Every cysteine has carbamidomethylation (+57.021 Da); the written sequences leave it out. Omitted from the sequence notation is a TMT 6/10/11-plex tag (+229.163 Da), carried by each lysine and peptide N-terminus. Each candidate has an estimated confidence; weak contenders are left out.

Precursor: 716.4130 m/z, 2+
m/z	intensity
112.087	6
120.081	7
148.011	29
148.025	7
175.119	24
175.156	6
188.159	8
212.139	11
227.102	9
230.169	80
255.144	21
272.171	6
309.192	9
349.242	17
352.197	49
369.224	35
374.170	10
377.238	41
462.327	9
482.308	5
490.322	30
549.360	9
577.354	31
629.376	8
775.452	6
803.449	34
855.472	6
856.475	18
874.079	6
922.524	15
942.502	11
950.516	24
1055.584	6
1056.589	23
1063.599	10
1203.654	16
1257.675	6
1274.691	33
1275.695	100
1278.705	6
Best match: FLSPEFIPPR, 99%
Molecular formula: C67[13C]4H107N14[15N]O16 | Explained intensity: 65% | Cleavages seen: 8 of 9 | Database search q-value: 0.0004 | Organism: Mus musculus | Order taken from the database: P4-E5
Peaks accounted for: {"imm R-NH3": 112.087, "imm F": 120.081, "y1": 175.119, "int. PE": 227.102, "tag ion": 230.169, "y2-NH3": 255.144, "y2": 272.171, "a1": 349.242, "y3-NH3": 352.197, "y3": 369.224, "int. PEF": 374.170, "b1": 377.238, "a2": 462.327, "y4": 482.308, "b2": 490.322, "a3": 549.360, "b3": 577.354, "y5": 629.376, "a5": 775.452, "b5": 803.449, "y7": 855.472, "a6": 922.524, "y8": 942.502, "b6": 950.516, "y9": 1055.584, "b7": 1063.599}

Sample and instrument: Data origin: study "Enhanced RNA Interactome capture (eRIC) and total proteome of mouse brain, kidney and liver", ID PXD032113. The specimen is from Mus musculus. Sample conditions: strain: C57BL/6J; genotype: wild type. enzyme=trypsin. Mass spectrometer used: Orbitrap Fusion Lumos.